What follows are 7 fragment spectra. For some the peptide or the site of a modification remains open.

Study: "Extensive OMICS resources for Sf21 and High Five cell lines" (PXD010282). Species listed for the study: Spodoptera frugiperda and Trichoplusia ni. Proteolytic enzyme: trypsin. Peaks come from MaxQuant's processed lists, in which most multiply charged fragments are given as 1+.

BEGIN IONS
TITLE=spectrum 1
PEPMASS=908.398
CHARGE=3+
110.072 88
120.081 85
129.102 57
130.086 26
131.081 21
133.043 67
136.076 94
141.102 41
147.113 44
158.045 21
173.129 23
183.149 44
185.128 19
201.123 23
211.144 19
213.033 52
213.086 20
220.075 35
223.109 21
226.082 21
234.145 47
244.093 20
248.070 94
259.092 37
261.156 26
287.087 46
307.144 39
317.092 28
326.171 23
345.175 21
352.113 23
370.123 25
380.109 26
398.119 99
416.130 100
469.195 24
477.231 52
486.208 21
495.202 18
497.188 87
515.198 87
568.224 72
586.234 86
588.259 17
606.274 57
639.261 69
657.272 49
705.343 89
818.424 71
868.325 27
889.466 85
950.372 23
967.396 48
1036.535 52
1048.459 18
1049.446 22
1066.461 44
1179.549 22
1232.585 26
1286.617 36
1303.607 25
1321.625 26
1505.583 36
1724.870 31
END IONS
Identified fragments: y1 +K 147.113; y2 +S 234.145; y4 +NE 477.231; y5 +E 606.274; y6 +V 705.343; y7 +I 818.424; y8 +A 889.466; y9 +F 1036.535; y11 +SY 1286.617; y15 1724.870; b2 +SC(+57.02) 248.070; y1-18 129.102; y1-17 130.086; y3-18 345.175; y5-18 588.259; a2 220.075; a3 380.109; int. PDL 326.171; Imm-H 110.072; Imm-F 120.081; Imm-C(cam) 133.043; Imm-Y 136.076
What it could be:
#1 SC(+57.02)C(+57.02)SYM(+15.99)GHPDLLSYFAIVENESK - 98%
Mods: carbamidomethylation on C2, carbamidomethylation on C3 and oxidation on M6 | Monoisotopic mass: 2722.1713 Da | Explained intensity: 43% | Cleavages seen: 11 of 22 | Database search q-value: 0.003

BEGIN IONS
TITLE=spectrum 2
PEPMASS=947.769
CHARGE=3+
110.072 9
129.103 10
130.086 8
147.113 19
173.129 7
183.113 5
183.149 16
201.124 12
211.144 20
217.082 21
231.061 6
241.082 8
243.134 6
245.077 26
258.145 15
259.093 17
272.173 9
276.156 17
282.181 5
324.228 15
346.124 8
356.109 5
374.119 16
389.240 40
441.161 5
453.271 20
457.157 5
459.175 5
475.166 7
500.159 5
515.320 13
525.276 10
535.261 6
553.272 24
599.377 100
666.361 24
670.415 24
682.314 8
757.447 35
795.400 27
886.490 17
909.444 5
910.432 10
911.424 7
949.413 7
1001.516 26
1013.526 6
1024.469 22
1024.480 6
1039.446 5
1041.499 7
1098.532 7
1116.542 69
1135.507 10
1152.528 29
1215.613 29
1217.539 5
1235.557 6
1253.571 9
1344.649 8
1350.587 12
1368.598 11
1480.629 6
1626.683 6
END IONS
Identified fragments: y1 +K 147.113; y2 +E 276.156; y3 +L 389.240; y5 +PI 599.377; y6 +A 670.415; y7 +S 757.447; y8 +E 886.490; y9 +D 1001.516; y10 +D 1116.542; y11 +V 1215.613; y12 +E 1344.649; b2 +LS 201.124; b5 +NTH 553.272; b6 +I 666.361; b7 +E 795.400; b8 +N 909.444; b9 +N(+0.98) 1024.469; b10 +Q 1152.528; b11 +T 1253.571; b12 +D 1368.598; b14 +EE 1626.683; y1-18 129.103; y1-17 130.086; y2-18 258.145; y10-18 1098.532; b2-18 183.113; b5-18 535.261; b10-17 1135.507; b11-18 1235.557; b12-18 1350.587; b13-17 1480.629; a2 173.129; a5 525.276; int. PI-28 183.149; int. PI 211.144; int. TD 217.082; int. DD 231.061; int. EE-18 241.082; int. IE 243.134; int. DE 245.077; int. EE 259.093; int. API 282.181; int. PIL 324.228; int. TDE 346.124; int. DEE-18 356.109; int. DEE 374.119; int. PILE 453.271; int. EVDD 459.175; int. TDEE 475.166; Imm-H 110.072
What it could be:
#1 LSNTHIENN(+0.98)QTDEEVDDESAPILEK - 50%
#2 LSNTHIEN(+0.98)NQTDEEVDDESAPILEK - 45%

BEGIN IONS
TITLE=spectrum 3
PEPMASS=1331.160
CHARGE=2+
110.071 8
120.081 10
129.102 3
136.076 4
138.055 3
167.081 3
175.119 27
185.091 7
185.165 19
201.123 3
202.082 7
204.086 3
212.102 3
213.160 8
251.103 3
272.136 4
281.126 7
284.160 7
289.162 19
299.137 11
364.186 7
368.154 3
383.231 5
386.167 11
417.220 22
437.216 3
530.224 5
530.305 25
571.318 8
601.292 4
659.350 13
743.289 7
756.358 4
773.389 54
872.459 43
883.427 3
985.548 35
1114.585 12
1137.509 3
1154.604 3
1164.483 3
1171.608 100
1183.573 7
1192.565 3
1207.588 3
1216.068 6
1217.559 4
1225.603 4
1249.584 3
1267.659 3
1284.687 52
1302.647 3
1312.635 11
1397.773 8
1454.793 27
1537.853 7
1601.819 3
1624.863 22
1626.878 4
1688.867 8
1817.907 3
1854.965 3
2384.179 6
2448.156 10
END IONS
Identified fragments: y1 +R 175.119; y2 +N 289.162; y3 +Q 417.220; y4 +I 530.305; y5 +E 659.350; y6 +N 773.389; y7 +V 872.459; y8 +I 985.548; y9 +E 1114.585; y10 +G 1171.608; y11 +L 1284.687; y12 +L 1397.773; y13 +G 1454.793; y14 +M(+15.99) 1601.819; y15 +S 1688.867; y16 +E 1817.907; y23 2448.156; b2 +VI 213.160; y2-17 272.136; y6-17 756.358; y11-17 1267.659; y15-64 1624.863; y17-64 1854.965; y23-64 2384.179; y23-17^2 1216.068; b14-64 1312.635; a2 185.165; int. PS-18 167.081; int. PS 185.091; int. SN 202.082; int. PSN-18 281.126; int. PSN 299.137; int. PSNS 386.167; int. PSNSGS 530.224
What it could be:
#1 VIPSNSGSTESM(+15.99)GLLGEIVNEIQNR with an M+1 precursor - 90%
#2 VIPSN(+0.98)SGSTESM(+15.99)GLLGEIVNEIQNR - 5%
Mods: oxidation on M12 | Monoisotopic mass: 2659.3123 Da | Explained intensity: 82% | Cleavages seen: 17 of 24 | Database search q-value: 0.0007

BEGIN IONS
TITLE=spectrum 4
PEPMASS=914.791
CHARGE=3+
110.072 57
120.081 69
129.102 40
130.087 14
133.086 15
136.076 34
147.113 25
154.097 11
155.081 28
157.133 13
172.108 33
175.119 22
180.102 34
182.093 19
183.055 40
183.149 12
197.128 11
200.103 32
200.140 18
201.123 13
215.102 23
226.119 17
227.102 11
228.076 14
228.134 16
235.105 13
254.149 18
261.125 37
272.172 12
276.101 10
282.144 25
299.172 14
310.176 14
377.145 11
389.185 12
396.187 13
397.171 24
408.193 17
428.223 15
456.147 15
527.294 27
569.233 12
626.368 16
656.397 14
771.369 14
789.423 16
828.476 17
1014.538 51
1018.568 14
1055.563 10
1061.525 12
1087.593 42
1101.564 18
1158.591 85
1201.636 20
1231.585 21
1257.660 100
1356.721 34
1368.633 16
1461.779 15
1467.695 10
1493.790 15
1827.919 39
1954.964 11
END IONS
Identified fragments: y1 +R 175.119; y4 +VN(-17.03)G 428.223; y5 +V 527.294; y6 +V 626.368; y7 +Y 789.423; y9 +PQ 1014.538; y10 +S 1101.564; y11 +G 1158.591; y12 +V 1257.660; y13 +V 1356.721; y14 +H 1493.790; y18 1954.964; b2 +QA 200.103; b3 +V 299.172; b2-18 182.093; b3-17 282.144; b4-18 396.187; b4-17 397.171; b7-17 771.369; b11-18 1231.585; b12-18 1368.633; b13-18 1467.695; a2 172.108; int. NI-28 200.140; int. VD 215.102; int. PQ 226.119; int. NI 228.134; int. DFN 377.145; int. PQY 389.185; Imm-H 110.072; Imm-F 120.081; Imm-Y 136.076
What it could be:
#1 QAVDFNIFEGQHVVGSPQYVVVN(-17.03)GR - 70%

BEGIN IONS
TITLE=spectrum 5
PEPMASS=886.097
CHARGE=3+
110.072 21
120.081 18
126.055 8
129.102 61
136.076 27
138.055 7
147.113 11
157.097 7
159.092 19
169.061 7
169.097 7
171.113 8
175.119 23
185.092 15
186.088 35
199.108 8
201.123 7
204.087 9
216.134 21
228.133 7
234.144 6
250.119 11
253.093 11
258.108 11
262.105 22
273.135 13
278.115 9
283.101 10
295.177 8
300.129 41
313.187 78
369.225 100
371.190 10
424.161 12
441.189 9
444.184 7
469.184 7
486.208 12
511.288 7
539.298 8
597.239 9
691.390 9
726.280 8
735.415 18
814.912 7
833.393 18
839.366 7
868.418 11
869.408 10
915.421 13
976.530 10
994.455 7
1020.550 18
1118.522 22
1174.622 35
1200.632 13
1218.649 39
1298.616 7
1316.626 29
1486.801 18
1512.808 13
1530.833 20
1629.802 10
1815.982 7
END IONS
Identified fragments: y1 +R 175.119; y3 +PP 369.225; y7 833.393; y10 +PST 1118.522; y12 +PT 1316.626; y15^2 +PSK 814.912; b2 +AN 186.088; b3 +N 300.129; b4 +W 486.208; y5-98 539.298; y7-98 735.415; y10-98 1020.550; y12-98 1218.649; y12-18 1298.616; y15-98 1530.833; y18-98 1815.982; b2-17 169.061; b3-17 283.101; b4-17 469.184; b5-17 597.239; b6-17 726.280; b7-17 839.366; int. PS-28 157.097; int. AP 169.097; int. PT-28 171.113; int. PS 185.092; int. PT 199.108; int. VT 201.123; int. SK 216.134; int. QE 258.108; int. PSK-18 295.177; int. PSK 313.187; int. PSKPT 511.288; Imm-W 159.092
What it could be:
#1 ANNWQEITAPSKPTPSTPVTS(+79.97)PPR - 80%
#2 ANNWQEITAPSKPTPSTPVT(+79.97)SPPR - 10%

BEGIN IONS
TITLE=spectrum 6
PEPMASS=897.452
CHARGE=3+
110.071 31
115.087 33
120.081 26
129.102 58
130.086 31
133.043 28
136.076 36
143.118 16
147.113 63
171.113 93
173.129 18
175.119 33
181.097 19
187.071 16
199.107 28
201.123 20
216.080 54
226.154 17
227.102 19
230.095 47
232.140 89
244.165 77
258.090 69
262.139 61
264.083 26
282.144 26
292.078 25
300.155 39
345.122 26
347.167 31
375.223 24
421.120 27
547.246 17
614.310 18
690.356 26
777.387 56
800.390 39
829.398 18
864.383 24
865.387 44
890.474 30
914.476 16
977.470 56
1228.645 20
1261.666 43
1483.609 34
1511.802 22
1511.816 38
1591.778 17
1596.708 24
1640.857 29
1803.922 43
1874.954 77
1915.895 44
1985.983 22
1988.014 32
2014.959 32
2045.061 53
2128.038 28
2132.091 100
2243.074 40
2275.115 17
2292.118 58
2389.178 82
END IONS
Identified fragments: y1 +K 147.113; y2 +D 262.139; y3 +I 375.223; y11 1261.666; y13 +HI 1511.816; y14 +E 1640.857; y15 +Y 1803.922; y16 +A 1874.954; y18 +GL 2045.061; y19 +S 2132.091; y20 +C(+57.02) 2292.118; y21 +P 2389.178; b2 +IG 171.113; b3 +E 300.155; y1-18 129.102; y1-17 130.086; y20-17 2275.115; b3-18 282.144; a2 143.118; int. GE 187.071; int. EP-28 199.107; int. EP 227.102; int. PC(+57.02)-28 230.095; int. PC(+57.02) 258.090; int. PC(+57.02)S 345.122; Imm-H 110.071; Imm-F 120.081; Imm-C(cam) 133.043; Imm-Y 136.076
What it could be:
#1 IGEPC(+57.02)SGLAYEHIC(+57.02)GRPLGFVIDK with an M+2 precursor - 99%
Mods: carbamidomethylation on C5 and carbamidomethylation on C14 | Monoisotopic mass: 2687.3200 Da | Explained intensity: 53% | Cleavages seen: 13 of 23 | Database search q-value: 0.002

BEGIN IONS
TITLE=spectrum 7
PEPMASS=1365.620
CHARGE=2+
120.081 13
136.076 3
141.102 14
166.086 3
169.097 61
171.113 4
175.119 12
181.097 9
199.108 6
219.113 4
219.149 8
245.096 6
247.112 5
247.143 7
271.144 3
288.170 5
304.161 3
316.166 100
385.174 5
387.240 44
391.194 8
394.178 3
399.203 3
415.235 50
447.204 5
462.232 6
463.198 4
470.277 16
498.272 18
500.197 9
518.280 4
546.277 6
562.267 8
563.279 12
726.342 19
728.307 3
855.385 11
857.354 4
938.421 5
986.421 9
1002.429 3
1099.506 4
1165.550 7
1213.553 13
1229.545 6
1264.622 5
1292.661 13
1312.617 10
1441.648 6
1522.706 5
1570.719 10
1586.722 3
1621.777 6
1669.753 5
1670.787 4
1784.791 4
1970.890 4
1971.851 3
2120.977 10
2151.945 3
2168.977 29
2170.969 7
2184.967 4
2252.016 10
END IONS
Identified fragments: y1 +R 175.119; y2 +E 304.161; y3 +S 391.194; y4 +A 462.232; y5 +T 563.279; y6 +Y 726.342; y7 +E 855.385; y8 +M 986.421; y9 +L 1099.506; y10 +N 1213.553; y11 +V 1312.617; y12 +E 1441.648; y13 +E 1570.719; y15 +DV 1784.791; y17 +GE 1970.890; y19 +PT 2168.977; b2 +PA 169.097; b3 +F 316.166; b4 +V 415.235; b5 +M(+15.99) 562.267; y19-17 2151.945; y20-64 2252.016; b5-64 498.272; a2 141.102; a3 288.170; a4 387.240; int. PT-28 171.113; int. PT-18 181.097; int. PT 199.108; int. AF 219.113; int. FV-28 219.149; int. M(+15.99)P 245.096; int. VM(+15.99) 247.112; int. FV 247.143; int. PTGE 385.174; int. FVM(+15.99) 394.178; int. PTGED 500.197; Imm-F 120.081; Imm-Y 136.076
What it could be:
#1 PAFVM(+15.99)PTGEDVEEVNLMEYTASER - 99%
Mods: oxidation on M5 | Monoisotopic mass: 2729.2200 Da | Explained intensity: 81% | Cleavages seen: 19 of 23 | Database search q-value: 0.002